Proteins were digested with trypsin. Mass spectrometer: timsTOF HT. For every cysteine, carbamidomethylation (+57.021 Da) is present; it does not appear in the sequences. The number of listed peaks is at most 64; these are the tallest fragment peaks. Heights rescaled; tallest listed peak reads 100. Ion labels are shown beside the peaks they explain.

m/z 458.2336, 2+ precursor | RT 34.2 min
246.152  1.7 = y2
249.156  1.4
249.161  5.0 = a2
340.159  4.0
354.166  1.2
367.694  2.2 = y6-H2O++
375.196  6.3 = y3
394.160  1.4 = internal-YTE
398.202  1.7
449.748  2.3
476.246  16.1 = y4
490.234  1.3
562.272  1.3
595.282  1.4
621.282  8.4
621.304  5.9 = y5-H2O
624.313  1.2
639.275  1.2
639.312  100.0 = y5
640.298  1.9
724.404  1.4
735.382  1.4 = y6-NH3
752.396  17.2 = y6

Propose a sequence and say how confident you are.
YIYTEAR
Assignment confidence: 99%

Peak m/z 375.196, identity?
m/z 375.196 represents y3, namely the last 3 residues (EAR), charge 1+.

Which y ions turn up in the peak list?
y2, y3, y4, y5 and y6.